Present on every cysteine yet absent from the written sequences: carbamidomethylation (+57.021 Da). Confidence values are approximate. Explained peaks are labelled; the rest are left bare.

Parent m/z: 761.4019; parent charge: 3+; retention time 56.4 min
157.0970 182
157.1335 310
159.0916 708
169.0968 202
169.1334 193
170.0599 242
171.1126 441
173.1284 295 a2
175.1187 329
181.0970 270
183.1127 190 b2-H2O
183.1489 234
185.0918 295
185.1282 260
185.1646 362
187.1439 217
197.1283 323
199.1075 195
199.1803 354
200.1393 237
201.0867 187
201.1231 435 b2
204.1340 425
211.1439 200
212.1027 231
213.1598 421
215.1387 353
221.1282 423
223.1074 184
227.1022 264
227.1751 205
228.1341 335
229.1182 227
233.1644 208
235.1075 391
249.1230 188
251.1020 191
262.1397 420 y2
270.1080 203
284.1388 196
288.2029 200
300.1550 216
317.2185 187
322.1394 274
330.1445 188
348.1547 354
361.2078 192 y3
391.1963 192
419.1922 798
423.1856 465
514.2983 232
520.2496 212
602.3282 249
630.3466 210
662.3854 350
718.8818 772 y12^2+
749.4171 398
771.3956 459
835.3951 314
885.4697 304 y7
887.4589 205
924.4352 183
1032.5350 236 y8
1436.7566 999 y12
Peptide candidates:
  LSNPSYAIPLGHFLYTFVDK - probable
Formula: C110H160N24O29 | Backbone bonds with an ion: 6 of 19 | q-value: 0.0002 | From protein: Exported protein (VSAL_I1433, B6EKU5) | Neutral mass: 2281.184 Da | Order not fixed by the main ion series: L1-S2, N3-I8, P9-H12, L14-F17, D19-K20

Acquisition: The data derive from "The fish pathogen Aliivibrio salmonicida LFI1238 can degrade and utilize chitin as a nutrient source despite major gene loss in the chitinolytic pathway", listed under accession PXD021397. Sample origin: Aliivibrio salmonicida LFI1238. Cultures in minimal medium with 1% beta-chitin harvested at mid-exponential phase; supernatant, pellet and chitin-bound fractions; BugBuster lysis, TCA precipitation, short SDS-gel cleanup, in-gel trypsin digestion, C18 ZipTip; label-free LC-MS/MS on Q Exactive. Conditions of this sample: strain: LFI1238; medium: minimal medium with 1% beta-chitin as sole carbon source; time: mid-exponential phase. Enzyme: trypsin. Fragmentation: HCD; instrument: Q Exactive.